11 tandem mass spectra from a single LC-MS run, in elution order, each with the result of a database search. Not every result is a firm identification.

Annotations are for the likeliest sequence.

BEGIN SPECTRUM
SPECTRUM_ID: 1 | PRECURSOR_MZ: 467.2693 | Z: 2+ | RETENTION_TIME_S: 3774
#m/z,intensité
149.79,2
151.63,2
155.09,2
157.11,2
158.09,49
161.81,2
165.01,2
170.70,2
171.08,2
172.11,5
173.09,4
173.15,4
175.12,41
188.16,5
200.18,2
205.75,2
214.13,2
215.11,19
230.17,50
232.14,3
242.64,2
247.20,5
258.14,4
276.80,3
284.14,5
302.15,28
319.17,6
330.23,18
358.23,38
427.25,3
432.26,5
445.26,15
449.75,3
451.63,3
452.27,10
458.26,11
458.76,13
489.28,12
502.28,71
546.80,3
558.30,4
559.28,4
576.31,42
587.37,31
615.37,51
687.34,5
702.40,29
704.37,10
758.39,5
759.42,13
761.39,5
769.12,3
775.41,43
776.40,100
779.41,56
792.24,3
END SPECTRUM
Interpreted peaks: y1 +R 175.12, y2 +G 232.14, y3 +S 319.17, y4 +I 432.26, y5 +G 489.28, y6 +S 576.31, b2 +(+229.16)-GA 358.23, b3 +S 445.26, b4 +G 502.28, b5 +I 615.37, b6 +S 702.40, b7 +G 759.42, y1-H2O 157.11, y1-NH3 158.09, y2-H2O 214.13, y2-NH3 215.11, y3-NH3 302.15, y6-H2O 558.30, y6-NH3 559.28, b3-H2O 427.25, a2 330.23, a5 587.37, precursor-H2O²⁺ 458.26, precursor-NH3²⁺ 458.76, internal-SGI 258.14, intact tag 230.17
Best match: (+229.16)-GASGISGR (weak); else (+229.16)-QSGLSGR (very weak)
Different peptides fit this precursor.
Observed mass: 932.524 Da

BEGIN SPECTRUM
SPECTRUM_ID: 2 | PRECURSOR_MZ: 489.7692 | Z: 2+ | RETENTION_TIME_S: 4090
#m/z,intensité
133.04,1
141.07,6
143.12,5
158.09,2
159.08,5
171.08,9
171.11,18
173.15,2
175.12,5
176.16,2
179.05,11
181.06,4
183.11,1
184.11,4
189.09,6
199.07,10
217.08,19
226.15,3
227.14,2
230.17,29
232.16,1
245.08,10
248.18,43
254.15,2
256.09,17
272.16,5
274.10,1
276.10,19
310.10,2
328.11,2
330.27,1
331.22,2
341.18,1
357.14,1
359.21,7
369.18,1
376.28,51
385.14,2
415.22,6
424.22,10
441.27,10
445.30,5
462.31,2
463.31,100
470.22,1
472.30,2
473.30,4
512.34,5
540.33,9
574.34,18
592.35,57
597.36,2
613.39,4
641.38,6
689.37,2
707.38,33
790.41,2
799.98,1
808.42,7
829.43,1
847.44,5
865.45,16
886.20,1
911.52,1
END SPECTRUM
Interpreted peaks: y1 +K(+229.16) 376.28, y2 +S 463.31, y3 +E 592.35, y4 +D 707.38, y5 +T 808.42, y6 +G 865.45, b2 +LG 171.11, b3 +T 272.16, y2-H2O 445.30, y3-H2O 574.34, y4-H2O 689.37, y5-H2O 790.41, y6-H2O 847.44, y6-H2O²⁺ 424.22, b3-H2O 254.15, b4-H2O 369.18, a2 143.12, internal-GT-H2O 141.07, internal-GT 159.08, internal-TD-CO 189.09, internal-TD-H2O 199.07, internal-TD 217.08, internal-DE 245.08, internal-GTD-H2O 256.09, internal-GTD 274.10, intact tag 230.17
Best match: LGTDESK(+229.16) (very strong)
PTMs: a TMT 6/10/11-plex tag on K7
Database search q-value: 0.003
Species: Homo sapiens
Observed mass: 977.524 Da

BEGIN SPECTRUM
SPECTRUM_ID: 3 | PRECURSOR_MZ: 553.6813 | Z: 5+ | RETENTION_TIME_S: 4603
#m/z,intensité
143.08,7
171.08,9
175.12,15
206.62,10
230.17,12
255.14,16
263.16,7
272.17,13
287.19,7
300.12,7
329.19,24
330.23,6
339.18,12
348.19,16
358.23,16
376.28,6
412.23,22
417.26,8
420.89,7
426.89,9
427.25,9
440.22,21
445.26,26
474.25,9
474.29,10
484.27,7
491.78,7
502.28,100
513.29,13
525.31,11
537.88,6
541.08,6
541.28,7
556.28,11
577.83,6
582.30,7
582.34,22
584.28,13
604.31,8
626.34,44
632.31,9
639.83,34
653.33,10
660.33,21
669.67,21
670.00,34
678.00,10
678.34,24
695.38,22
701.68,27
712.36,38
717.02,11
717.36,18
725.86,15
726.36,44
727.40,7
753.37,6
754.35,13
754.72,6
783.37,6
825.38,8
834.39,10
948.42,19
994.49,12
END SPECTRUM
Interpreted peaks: y1 +R 175.12, y2 +P 272.17, y3 +G 329.19, b1 +(+229.16)-G 287.19, b2 +A 358.23, b3 +S 445.26, b4 +G 502.28, b9²⁺ 491.78, y2-NH3 255.14, y4-CH4SO 412.23, y5-CH4SO 525.31, y6-CH4SO 582.34, y7-CH4SO 695.38, b3-H2O 427.25, b4-H2O 484.27, b20-H2O²⁺ 994.49, a2 330.23, a3 417.26, a4 474.29, internal-P(+15.99)GE 300.12, intact tag 230.17
Best match: (+229.16)-GASGPAGVRGPNGDAGRP(+15.99)GEP(+15.99)GLM(+15.99)GPR (very weak); else (+229.16)-GASGPAGVRGP(+15.99)NGDAGRP(+15.99)GEP(+15.99)GLMGPR (very weak)
Positional isomers that this scan does not fully resolve.
Observed mass: 2763.370 Da

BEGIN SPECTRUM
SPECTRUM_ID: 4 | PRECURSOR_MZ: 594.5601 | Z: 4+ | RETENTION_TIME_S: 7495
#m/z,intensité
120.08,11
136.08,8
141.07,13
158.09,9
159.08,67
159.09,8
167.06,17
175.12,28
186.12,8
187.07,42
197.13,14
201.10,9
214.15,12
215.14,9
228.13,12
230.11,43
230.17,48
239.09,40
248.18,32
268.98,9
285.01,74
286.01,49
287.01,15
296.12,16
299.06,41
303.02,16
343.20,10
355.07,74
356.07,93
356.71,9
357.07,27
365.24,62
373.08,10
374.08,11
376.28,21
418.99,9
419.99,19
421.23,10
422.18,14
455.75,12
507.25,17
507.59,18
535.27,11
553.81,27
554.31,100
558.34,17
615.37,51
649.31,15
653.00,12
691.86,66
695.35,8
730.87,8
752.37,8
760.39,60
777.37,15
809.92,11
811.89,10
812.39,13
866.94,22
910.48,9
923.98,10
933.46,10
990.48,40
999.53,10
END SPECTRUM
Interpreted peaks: y1 +R 175.12, y3 +C(+57.02)S 422.18, y4 +L 535.27, y5 +N 649.31, y6 +Q 777.37, y8 +GV 933.46, y9 +G 990.48, y1-NH3 158.09, imm Y 136.08, intact tag 230.17
Best match: (+229.16)-DALTQINVHYGGVQNLC(+57.02)SR selected as M+1 (strong)
PTMs: a TMT 6/10/11-plex tag on the N-terminus and carbamidomethylation on C17
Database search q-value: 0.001
Species: Homo sapiens
Observed mass: 2374.211 Da (M+1 peak)

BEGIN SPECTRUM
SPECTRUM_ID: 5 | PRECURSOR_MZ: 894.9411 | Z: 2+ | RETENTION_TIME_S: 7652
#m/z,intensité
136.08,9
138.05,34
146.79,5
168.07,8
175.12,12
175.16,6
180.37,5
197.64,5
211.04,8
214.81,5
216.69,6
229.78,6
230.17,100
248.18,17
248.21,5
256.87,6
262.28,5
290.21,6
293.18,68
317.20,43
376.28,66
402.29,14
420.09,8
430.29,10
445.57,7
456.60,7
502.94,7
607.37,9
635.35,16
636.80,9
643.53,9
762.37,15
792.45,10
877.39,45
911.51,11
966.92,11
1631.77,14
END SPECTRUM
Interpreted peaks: y1 +K(+229.16) 376.28, y4 +GSD 635.35, y6 +YL 911.51, b1 +(+229.16)-S 317.20, b2 +I 430.29, b5 +GC(+57.02)D 762.37, b6 +D 877.39, a2 402.29, imm Y 136.08, intact tag 230.17
Best match: (+229.16)-SIGC(+57.02)DDYLGSDK(+229.16) selected as M+1 (strong)
PTMs: a TMT 6/10/11-plex tag on the N-terminus, carbamidomethylation on C4 and a TMT 6/10/11-plex tag on K12
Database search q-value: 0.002
Species: Homo sapiens
Observed mass: 1787.868 Da (M+1 peak)

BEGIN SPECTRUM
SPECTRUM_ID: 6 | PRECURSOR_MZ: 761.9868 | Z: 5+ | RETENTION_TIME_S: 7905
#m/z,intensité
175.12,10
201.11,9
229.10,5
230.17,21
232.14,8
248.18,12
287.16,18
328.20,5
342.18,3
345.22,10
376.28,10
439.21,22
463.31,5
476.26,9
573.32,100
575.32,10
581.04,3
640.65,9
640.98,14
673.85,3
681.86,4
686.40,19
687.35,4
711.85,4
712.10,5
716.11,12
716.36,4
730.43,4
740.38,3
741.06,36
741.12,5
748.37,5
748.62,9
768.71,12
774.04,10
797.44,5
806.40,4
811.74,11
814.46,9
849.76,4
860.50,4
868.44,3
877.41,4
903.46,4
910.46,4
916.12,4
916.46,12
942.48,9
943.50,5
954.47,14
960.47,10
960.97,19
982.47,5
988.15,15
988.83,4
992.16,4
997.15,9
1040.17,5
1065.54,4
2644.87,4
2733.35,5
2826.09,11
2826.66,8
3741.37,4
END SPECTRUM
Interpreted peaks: y1 +R 175.12, y2 +G 232.14, y3 +L 345.22, y4 +M 476.26, y5 +P 573.32, y5²⁺ 287.16, y6 +L 686.40, y7 +Q 814.46, y8 +E 943.50, y16²⁺ 942.48, b5 877.41, b5²⁺ 439.21, b7²⁺ +QK(+229.16) 681.86, b12²⁺ 960.47, b12³⁺ 640.65, b19³⁺ 916.12, b21³⁺ +NE 997.15, y3-NH3 328.20, y7-NH3 797.44, internal-PM-CO 201.11, internal-PM 229.10, internal-LPM 342.18, intact tag 230.17, b12³⁺+i 640.98, b19³⁺+i 916.46, b12²⁺+i 960.97
Best match: (+229.16)-SC(+57.02)REDQK(+229.16)PVMDDQRDLISNNEQLPMLGR selected as M+3 (moderate)
Observed mass: 3804.898 Da (M+3 peak)

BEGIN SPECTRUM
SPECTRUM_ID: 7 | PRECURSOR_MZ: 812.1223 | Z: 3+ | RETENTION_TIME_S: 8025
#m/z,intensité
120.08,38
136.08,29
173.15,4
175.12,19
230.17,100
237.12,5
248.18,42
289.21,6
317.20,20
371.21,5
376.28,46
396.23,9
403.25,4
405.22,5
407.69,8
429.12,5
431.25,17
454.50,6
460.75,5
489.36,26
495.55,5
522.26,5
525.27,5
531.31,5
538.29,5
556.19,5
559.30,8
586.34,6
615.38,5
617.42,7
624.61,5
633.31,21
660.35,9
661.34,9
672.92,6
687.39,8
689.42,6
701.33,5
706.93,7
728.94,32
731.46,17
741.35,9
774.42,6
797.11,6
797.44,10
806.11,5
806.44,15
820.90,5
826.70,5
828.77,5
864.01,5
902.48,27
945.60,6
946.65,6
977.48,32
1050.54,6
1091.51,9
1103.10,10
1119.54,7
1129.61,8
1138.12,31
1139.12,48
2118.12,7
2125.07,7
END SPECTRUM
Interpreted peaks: y1 +K(+229.16) 376.28, y2 +L 489.36, y3 +Q 617.42, y4 +N 731.46, y6 +TL 945.60, y8²⁺ +RQ 615.38, y10²⁺ +NL 728.94, b1 +(+229.16)-S 317.20, b2 +N 431.25, b3 +Q 559.30, b4 +T 660.35, b7 +TTD 977.48, b8 +N 1091.51, a1 289.21, a2 403.25, a3 531.31, precursor-NH3³⁺ 806.11, intact tag 230.17, precursor-NH3³⁺+i 806.44
Best match: (+229.16)-SNQTTTDNLRQTLNQLK(+229.16) selected as M+1 (very strong)
PTMs: a TMT 6/10/11-plex tag on the N-terminus and a TMT 6/10/11-plex tag on K17
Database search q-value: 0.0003
Species: Homo sapiens
Observed mass: 2433.345 Da (M+1 peak)

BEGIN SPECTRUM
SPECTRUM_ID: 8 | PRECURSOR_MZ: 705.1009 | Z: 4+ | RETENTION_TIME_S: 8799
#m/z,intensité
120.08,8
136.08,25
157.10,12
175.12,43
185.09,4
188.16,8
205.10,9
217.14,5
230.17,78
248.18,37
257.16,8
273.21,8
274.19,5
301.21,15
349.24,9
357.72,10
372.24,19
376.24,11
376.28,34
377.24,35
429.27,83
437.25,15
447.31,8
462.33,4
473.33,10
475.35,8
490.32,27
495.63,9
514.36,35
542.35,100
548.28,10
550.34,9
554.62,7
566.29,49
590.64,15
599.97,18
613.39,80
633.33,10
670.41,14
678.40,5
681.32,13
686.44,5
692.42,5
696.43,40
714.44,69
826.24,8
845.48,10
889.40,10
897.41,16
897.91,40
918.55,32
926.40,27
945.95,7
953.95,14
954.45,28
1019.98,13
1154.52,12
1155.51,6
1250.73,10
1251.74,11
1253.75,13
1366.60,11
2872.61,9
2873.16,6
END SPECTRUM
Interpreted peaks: y1 +R 175.12, y2 +V 274.19, y3 +Y 437.25, y4 +E 566.29, y5 +D 681.32, y7 +NM 926.40, y9 +ID 1154.52, y11 +PD 1366.60, b1 +(+229.16)-A 301.21, b2 +A 372.24, b3 +G 429.27, b4 +L 542.35, b5 +A 613.39, b6 +T 714.44, b7 +M 845.48, y2-NH3 257.16, y4-H2O 548.28, b6-H2O 696.43, a1 273.21, a4 514.36, a6 686.44, imm Y 136.08, intact tag 230.17
Best match: (+229.16)-AAGLATMISTM(+15.99)RPDIDNMDEYVR selected as M+2 (strong); else (+229.16)-AAGLATM(+15.99)ISTMRPDIDNMDEYVR selected as M+2 (very weak)
Positional isomers that this scan does not fully resolve.
PTMs: a TMT 6/10/11-plex tag on the N-terminus and oxidation on M11
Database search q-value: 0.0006
Species: Homo sapiens
Observed mass: 2816.374 Da (M+2 peak)

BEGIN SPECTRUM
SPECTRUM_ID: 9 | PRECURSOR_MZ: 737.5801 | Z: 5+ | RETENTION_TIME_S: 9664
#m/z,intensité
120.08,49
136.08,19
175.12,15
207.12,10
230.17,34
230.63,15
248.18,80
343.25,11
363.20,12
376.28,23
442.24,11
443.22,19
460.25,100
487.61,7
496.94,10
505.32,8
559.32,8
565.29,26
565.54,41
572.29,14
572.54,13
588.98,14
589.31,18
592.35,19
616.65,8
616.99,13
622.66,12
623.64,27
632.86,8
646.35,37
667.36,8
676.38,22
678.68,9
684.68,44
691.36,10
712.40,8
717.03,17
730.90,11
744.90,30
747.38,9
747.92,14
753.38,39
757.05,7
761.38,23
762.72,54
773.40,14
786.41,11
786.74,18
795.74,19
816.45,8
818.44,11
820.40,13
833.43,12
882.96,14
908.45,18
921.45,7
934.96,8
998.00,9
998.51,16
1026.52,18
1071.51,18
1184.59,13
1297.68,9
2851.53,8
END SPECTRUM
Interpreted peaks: y1 +R 175.12, y3 +TS 363.20, y4 +P 460.25, y4²⁺ 230.63, y5 +V 559.32, y6 +S 646.35, y7 +D 761.38, y8 +F 908.45, y9 +Y 1071.51, y10 +L 1184.59, y11 +L 1297.68, b1 +(+229.16)-L 343.25, b9²⁺ 632.86, b10²⁺ +S 676.38, b11²⁺ +H 744.90, b11³⁺ 496.94, b12²⁺ +F 818.44, b13²⁺ +E 882.96, b13³⁺ 588.98, b14³⁺ +T 622.66, b15²⁺ +E 998.00, b16²⁺ +G 1026.52, b16³⁺ 684.68, b17³⁺ +P 717.03, b18³⁺ +H 762.72, b19³⁺ +V 795.74, b20³⁺ +L 833.43, y4-H2O 442.24, y4-NH3 443.22, b10-H2O²⁺ 667.36, imm F 120.08, imm Y 136.08, intact tag 230.17, b13³⁺+i 589.31, b15²⁺+i 998.51
Best match: (+229.16)-LTSLSDRYVSHFETEGPHVLLYFDSVPTSR selected as M+2 (very strong)
PTMs: a TMT 6/10/11-plex tag on the N-terminus
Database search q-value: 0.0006
Observed mass: 3682.864 Da (M+2 peak)

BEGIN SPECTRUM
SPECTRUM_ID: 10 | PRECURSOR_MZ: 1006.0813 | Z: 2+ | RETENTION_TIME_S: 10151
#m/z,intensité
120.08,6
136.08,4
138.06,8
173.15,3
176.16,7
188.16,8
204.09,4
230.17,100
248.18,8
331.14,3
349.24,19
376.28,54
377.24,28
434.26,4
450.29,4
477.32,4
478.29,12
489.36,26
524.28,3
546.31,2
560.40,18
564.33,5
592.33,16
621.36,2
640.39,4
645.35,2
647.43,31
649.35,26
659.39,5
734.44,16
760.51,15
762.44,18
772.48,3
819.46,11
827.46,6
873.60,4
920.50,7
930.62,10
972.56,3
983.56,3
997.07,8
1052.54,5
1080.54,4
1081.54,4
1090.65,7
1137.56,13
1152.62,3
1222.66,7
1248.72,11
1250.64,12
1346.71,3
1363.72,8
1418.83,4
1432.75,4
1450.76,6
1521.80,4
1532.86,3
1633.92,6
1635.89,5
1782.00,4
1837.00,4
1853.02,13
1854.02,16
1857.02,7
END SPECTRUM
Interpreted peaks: y1 +K(+229.16) 376.28, y2 +L 489.36, y3 +A 560.40, y4 +S 647.43, y5 +L 760.51, y6 +L 873.60, y7 +G 930.62, y8 +C(+57.02) 1090.65, y10 +GT 1248.72, y12 +GL 1418.83, y13 +N 1532.86, y14 +T 1633.92, b1 +(+229.16)-F 377.24, b2 +T 478.29, b3 +N 592.33, b4 +G 649.35, b5 +L 762.44, b6 +G 819.46, b7 +T 920.50, b8 +C(+57.02) 1080.54, b9 +G 1137.56, b10 +L 1250.64, b11 +L 1363.72, b12 +S 1450.76, b13 +A 1521.80, b11-NH3 1346.71, b12-H2O 1432.75, a1 349.24, a2 450.29, a3 564.33, a4 621.36, a5 734.44, a8 1052.54, precursor-NH3²⁺ 997.07, internal-C(+57.02)GL 331.14, imm F 120.08, intact tag 230.17, b8+i 1081.54
Best match: (+229.16)-FTNGLGTC(+57.02)GLLSALK(+229.16) selected as M+1 (very strong)
PTMs: a TMT 6/10/11-plex tag on the N-terminus, carbamidomethylation on C8 and a TMT 6/10/11-plex tag on K15
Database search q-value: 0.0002
Species: Homo sapiens
Observed mass: 2010.148 Da (M+1 peak)

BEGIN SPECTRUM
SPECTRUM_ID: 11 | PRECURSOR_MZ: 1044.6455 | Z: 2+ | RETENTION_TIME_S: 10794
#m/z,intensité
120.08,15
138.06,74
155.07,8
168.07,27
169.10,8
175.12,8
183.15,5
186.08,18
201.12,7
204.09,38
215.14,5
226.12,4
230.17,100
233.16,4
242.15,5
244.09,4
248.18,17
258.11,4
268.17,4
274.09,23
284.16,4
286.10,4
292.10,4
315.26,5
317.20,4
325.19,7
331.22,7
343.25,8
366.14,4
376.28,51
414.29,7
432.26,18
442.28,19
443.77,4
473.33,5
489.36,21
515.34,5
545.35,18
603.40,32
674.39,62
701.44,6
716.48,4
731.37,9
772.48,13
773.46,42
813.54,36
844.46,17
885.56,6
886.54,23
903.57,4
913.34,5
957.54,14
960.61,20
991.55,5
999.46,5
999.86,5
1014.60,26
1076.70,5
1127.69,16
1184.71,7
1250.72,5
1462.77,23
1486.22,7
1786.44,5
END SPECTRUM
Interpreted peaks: y1 +K(+229.16) 376.28, y2 +I 489.36, y3 +N 603.40, y4 +I 716.48, y5 +P 813.54, y6 +F 960.61, b1 +(+229.16)-T 331.22, b2 +T 432.26, b3 +L 545.35, b4 +E 674.39, b5 +V 773.46, b6 +L 886.54, b7 +Q 1014.60, b8 +L 1127.69, internal-TL 215.14, internal-LQ 242.15, internal-PIN 325.19, imm F 120.08, intact tag 230.17
Best match: (+229.16)-TTLEVLQLFPINIK(+229.16) selected as M+1 (very strong)
PTMs: a TMT 6/10/11-plex tag on the N-terminus and a TMT 6/10/11-plex tag on K14
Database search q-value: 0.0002
Species: Homo sapiens
Observed mass: 2087.276 Da (M+1 peak)

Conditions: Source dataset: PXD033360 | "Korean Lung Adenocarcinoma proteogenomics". The specimen is from Homo sapiens. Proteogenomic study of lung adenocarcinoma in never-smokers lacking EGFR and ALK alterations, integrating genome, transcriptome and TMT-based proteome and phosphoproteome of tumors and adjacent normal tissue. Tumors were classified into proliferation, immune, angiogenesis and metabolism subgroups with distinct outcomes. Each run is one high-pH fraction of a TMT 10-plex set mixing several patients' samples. Experimental condition: material: lung tissue; clinical group: never-smoker lung adenocarcinoma without EGFR or ALK alteration; extract: tryptic peptides, high-pH reversed-phase fraction, global proteome; fraction: 4. The digesting enzyme was trypsin. Fragmentation: HCD; instrument: Q Exactive.